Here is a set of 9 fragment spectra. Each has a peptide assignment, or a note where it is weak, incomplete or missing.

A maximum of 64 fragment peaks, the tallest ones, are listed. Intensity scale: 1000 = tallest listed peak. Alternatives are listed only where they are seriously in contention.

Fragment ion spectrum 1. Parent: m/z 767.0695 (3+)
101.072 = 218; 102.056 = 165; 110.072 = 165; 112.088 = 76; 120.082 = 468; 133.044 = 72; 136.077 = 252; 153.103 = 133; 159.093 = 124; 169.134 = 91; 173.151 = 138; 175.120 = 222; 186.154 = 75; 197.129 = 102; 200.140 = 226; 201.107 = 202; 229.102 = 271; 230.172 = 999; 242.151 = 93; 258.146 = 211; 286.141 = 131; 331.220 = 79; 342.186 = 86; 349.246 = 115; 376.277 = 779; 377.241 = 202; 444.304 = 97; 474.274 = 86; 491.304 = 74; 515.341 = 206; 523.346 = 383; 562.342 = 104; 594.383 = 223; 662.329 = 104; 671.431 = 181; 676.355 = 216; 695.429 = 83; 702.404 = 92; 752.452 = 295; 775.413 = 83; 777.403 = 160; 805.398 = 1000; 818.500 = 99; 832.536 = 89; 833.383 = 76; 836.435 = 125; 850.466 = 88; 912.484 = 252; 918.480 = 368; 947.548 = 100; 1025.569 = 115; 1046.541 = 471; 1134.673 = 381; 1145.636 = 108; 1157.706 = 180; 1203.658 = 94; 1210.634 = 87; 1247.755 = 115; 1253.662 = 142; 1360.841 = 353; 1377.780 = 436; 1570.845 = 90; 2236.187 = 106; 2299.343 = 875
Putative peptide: no confident match
Measured neutral mass: 2298.187 Da

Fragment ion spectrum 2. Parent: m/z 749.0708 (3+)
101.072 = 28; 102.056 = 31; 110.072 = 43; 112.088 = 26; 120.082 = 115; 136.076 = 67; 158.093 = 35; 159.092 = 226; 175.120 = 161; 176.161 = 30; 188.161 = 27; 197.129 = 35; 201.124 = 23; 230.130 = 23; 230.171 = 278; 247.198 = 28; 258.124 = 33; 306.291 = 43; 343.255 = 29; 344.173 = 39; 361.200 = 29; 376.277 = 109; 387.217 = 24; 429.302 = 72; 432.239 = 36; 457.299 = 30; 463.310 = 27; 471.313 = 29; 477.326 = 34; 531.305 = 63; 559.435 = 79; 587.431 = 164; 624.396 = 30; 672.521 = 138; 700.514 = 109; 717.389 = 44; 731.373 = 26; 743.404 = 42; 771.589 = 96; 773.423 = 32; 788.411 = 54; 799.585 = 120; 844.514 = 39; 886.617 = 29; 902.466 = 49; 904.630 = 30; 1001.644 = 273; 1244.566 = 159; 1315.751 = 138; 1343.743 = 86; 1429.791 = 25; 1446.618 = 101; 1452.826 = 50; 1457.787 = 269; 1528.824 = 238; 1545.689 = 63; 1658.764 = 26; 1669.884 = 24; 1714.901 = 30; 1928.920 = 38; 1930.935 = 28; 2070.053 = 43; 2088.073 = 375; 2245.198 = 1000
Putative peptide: (tmt)-K(tmt)IVSDGN(-nh3)GMNAWVAWR (prob. 0.70)
Measured neutral mass: 2244.191 Da
Peak identities:
* 2245.198 = precursor
* 230.171 = tag ion
* 1001.644 = b5
* 1457.787 = b10
* 1528.824 = b11
* 159.092 = Imm-W
* 587.431 = b1
* 175.120 = y1
* 1244.566 = y11
* 672.521 = a2
* 1315.751 = a9
* 799.585 = b3
* 700.514 = b2
* 1446.618 = y13
* 771.589 = a3
* 1343.743 = b9
* 559.435 = a1
* 531.305 = y4
* 1545.689 = y14
* 902.466 = y7
* 717.389 = y5
* 743.404 = precursor-NH3^3
* 344.173 = y2-NH3
* 432.239 = y3
* 158.093 = y1-NH3
* 258.124 = internal-AW
* 1714.901 = b12
* 361.200 = y2
* 886.617 = b4
* 1658.764 = y15
* 112.088 = Imm-R-NH3
* 1429.791 = a10
* 230.130 = internal-AW-CO

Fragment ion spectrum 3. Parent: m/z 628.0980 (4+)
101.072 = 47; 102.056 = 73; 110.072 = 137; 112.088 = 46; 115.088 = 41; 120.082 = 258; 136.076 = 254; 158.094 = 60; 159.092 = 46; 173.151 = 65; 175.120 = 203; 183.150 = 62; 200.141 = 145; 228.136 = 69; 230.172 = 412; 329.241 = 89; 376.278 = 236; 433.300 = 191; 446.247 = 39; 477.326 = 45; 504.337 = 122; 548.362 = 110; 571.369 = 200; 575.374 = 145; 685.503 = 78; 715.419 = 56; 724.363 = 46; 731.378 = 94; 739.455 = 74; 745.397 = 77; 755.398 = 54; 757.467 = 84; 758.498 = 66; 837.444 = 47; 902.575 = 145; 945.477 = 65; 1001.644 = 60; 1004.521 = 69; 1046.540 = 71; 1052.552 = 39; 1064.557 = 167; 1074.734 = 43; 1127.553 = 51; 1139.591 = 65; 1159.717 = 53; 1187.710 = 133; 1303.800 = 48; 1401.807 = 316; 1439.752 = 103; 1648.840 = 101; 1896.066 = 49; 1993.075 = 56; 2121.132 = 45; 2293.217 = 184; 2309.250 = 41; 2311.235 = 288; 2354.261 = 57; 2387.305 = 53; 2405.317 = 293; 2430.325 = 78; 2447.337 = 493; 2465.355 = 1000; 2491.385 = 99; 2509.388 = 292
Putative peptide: (tmt)-VK(tmt)SEVGEVDVLINNAGITR, carrying a calcium ion in place of two protons (+37.947 Da) at an undetermined site (prob. 0.40)
Measured neutral mass: 2508.363 Da
Peak identities:
* 230.172 = tag ion
* 2509.388 = precursor
* 175.120 = y1
* 902.575 = b4
* 1187.710 = b7
* 1439.752 = b9
* 329.241 = b1
* 745.397 = y7
* 102.056 = Imm-E
* 158.094 = y1-NH3
* 1001.644 = b5
* 1993.075 = b14
* 1159.717 = a7
* 112.088 = Imm-R-NH3
* 2121.132 = b16
* 1052.552 = b16-NH3^2

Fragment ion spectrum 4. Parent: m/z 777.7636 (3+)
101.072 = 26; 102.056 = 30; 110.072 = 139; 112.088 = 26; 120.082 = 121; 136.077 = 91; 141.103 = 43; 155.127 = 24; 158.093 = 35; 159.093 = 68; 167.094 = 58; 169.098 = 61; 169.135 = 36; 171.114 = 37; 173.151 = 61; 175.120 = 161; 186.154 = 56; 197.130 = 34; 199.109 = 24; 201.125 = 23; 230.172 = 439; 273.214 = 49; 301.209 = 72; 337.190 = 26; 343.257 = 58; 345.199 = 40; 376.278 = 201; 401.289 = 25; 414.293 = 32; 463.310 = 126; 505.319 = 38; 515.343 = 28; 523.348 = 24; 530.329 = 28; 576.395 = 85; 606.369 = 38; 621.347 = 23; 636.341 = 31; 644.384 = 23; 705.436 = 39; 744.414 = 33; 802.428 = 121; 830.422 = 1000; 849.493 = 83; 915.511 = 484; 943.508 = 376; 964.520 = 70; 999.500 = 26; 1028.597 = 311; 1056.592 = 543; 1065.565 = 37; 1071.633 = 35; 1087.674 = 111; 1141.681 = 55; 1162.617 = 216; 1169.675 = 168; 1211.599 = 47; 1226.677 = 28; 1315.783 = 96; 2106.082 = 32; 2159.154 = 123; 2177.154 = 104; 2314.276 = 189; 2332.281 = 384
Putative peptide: (tmt)-MFQH(cam)ILLPTDGSELSK(tmt) (prob. 0.90)
Cleavages seen: 12 of 15; Organism: Cupriavidus necator; Measured neutral mass: 2330.269 Da
Peak identities:
* 830.422 = b4
* 1056.592 = b6
* 915.511 = a5
* 230.172 = tag ion
* 943.508 = b5
* 1028.597 = a6
* 1162.617 = y9
* 376.278 = y1
* 1169.675 = b7
* 110.072 = Imm-H
* 463.310 = y2
* 802.428 = a4
* 120.082 = Imm-F
* 576.395 = y3
* 849.493 = y6
* 964.520 = y7
* 1141.681 = a7
* 705.436 = y4
* 1065.565 = y8
* 171.114 = internal-PT-CO
* 636.341 = b3
* 102.056 = Imm-E
* 101.072 = Imm-Q
* 199.109 = internal-PT
* 201.125 = internal-LS

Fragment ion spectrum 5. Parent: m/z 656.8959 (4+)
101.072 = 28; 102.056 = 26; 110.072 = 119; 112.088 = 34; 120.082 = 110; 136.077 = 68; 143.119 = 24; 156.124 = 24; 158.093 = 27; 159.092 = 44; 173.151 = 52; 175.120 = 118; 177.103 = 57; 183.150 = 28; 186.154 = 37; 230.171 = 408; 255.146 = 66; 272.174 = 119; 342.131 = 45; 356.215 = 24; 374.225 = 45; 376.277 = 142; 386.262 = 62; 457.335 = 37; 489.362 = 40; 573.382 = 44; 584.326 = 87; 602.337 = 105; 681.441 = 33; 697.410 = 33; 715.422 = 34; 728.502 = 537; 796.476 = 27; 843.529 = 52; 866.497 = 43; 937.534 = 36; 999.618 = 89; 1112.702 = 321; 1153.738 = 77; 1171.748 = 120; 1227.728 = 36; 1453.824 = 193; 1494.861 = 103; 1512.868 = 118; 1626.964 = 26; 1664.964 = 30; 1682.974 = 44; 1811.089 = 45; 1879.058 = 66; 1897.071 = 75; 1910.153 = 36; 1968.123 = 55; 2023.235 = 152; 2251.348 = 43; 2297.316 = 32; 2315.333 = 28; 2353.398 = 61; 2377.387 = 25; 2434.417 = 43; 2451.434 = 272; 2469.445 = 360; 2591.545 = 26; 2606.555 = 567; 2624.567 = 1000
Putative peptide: unassigned
Measured neutral mass: 2623.554 Da

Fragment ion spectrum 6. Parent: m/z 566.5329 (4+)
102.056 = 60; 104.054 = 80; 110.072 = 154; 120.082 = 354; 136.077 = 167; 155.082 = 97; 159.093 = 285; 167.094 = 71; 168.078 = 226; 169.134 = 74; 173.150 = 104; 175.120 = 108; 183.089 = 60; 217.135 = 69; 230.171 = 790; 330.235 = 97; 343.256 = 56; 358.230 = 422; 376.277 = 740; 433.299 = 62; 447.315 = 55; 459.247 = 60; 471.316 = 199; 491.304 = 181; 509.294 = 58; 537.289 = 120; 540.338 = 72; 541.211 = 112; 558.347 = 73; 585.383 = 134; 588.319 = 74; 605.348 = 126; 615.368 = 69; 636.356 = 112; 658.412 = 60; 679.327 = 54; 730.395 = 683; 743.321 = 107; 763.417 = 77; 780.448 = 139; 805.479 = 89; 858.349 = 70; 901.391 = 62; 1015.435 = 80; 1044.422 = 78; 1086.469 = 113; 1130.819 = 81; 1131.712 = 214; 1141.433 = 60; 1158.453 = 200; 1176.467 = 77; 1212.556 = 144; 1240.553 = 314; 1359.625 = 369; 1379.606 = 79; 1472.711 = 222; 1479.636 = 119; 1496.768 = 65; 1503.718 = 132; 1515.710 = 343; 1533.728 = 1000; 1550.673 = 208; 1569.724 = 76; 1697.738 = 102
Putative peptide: not identified
Measured neutral mass: 2262.102 Da

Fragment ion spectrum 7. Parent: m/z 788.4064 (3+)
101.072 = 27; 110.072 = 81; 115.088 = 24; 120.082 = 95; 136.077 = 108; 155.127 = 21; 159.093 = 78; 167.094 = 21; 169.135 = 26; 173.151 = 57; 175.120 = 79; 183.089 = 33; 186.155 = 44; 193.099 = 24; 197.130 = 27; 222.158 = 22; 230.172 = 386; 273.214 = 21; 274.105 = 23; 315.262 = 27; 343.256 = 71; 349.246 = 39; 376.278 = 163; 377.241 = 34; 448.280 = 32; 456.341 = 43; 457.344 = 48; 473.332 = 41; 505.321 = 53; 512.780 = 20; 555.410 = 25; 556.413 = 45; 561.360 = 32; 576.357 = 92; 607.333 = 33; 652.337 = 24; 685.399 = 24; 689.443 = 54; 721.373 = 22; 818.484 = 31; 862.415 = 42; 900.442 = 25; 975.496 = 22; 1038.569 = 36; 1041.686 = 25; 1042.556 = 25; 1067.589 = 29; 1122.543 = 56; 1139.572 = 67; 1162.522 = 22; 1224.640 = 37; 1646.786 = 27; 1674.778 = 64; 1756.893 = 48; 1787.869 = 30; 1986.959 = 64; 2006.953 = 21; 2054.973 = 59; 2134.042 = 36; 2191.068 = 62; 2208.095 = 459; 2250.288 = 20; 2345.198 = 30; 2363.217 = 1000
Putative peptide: (tmt)-FTEGGFRDWGYELAQ(deam)K(tmt) (prob. 0.99)
Cleavages seen: 11 of 15; Organism: Cupriavidus necator; Measured neutral mass: 2362.197 Da
Peak identities:
* 2363.217 = precursor
* 230.172 = tag ion
* 376.278 = y1
* 136.077 = Imm-Y
* 120.082 = Imm-F
* 576.357 = y3
* 159.093 = Imm-W
* 1139.572 = b8
* 1674.778 = b12
* 1122.543 = b8-NH3
* 689.443 = y4
* 505.321 = y2
* 1756.893 = y13
* 349.246 = a1
* 1224.640 = y8
* 1038.569 = y7
* 377.241 = b1
* 607.333 = b3
* 818.484 = y5
* 1787.869 = b13
* 1646.786 = a12
* 721.373 = b5
* 512.780 = b7^2

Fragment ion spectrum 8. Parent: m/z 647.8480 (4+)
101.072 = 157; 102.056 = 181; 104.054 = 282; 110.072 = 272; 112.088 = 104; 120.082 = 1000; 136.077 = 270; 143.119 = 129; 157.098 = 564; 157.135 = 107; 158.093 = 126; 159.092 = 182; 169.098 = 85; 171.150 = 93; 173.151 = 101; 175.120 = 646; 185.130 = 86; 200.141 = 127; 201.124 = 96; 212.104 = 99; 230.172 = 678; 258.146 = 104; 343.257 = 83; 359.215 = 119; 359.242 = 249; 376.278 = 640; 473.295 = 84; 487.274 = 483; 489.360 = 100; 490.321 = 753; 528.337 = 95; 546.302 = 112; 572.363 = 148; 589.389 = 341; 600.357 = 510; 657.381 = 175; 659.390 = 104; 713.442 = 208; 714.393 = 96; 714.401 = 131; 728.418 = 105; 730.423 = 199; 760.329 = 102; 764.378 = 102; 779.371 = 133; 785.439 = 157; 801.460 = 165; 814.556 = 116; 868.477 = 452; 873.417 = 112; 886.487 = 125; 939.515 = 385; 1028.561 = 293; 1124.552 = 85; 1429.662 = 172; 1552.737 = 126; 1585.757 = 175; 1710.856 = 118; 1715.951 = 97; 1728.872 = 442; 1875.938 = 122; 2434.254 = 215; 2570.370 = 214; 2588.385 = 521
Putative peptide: (tmt)-EQIIFPEIEYDK(tmt)IDALR, carrying a calcium ion in place of two protons (+37.947 Da) at an undetermined site (prob. 0.40)
Measured neutral mass: 2587.363 Da
Peak identities:
* 120.082 = Imm-F
* 230.172 = tag ion
* 175.120 = y1
* 2588.385 = precursor
* 600.357 = b3
* 487.274 = b2
* 1728.872 = y12
* 136.077 = Imm-Y
* 359.242 = y3
* 713.442 = b4
* 102.056 = Imm-E
* 101.072 = Imm-Q
* 572.363 = a3
* 158.093 = y1-NH3
* 1875.938 = y13
* 359.215 = b1
* 1710.856 = y12-H2O
* 112.088 = Imm-R-NH3

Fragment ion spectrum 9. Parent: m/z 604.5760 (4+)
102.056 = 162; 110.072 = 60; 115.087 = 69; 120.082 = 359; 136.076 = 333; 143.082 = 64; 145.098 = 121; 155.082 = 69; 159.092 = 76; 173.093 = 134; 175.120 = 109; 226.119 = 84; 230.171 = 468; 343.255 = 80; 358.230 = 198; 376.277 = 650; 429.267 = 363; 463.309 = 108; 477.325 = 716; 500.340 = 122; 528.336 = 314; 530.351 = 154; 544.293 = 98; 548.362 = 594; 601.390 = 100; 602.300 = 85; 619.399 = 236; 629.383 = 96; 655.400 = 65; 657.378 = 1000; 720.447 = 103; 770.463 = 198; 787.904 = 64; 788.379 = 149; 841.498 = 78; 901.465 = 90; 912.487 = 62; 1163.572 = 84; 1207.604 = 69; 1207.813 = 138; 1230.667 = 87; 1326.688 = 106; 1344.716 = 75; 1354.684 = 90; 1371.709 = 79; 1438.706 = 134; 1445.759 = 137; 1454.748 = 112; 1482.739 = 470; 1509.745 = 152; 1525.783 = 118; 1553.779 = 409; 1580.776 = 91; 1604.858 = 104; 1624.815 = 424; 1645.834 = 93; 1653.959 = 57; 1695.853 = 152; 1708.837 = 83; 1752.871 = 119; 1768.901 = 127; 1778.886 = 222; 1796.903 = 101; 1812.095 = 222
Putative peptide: no peptide assigned
Measured neutral mass: 2414.275 Da

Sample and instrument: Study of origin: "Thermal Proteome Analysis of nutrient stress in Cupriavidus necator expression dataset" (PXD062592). Species sampled: Cupriavidus necator H16. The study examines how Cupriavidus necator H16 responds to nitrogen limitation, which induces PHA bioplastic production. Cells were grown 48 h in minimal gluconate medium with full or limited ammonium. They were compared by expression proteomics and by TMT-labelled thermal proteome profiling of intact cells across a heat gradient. Proteins were subjected to digestion with trypsin. Note that the instrument was Q Exactive. Processing: isotope clusters collapsed and converted to charge 1; other peaks left as measured.